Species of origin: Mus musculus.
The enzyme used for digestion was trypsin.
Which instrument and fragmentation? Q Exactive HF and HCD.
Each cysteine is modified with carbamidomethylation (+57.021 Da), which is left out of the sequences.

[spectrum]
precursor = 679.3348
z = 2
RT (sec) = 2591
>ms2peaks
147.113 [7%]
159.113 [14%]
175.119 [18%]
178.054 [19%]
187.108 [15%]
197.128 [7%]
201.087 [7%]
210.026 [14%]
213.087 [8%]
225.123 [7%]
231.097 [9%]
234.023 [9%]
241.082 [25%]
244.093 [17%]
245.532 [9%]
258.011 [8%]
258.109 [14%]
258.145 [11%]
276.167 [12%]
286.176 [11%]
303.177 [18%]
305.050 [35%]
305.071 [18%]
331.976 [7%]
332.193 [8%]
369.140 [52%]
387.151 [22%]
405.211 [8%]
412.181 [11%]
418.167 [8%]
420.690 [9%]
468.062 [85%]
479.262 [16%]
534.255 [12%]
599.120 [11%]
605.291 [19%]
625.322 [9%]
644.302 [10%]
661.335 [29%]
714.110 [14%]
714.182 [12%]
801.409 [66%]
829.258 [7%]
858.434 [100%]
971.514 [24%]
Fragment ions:
y1	175.119
y2	276.167
y3	405.211
y4	534.255
y5	605.291
y7	801.409
y8	858.434
y9	971.514
b3	387.151
b2-18	241.082
b3-18	369.140
a2	231.097
PV internal	197.128
AE internal	201.087
EQ internal	258.109
Peptide call: EEQLGPVAEETR
ID confidence: very high
Modifications: none
Formula: C56H92N16O23
Theoretical neutral mass: 1356.6521 Da
Error: +2.2 ppm
Cleavages seen: 8 of 11
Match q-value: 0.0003
From protein: Apolipoprotein E (Apoe, P08226)
Species: Mus musculus
Precursor neutral mass: 1356.655 Da
Cleavage: one end was not made by the enzyme
Order not shown by the fragments: E1-Q3, P6-V7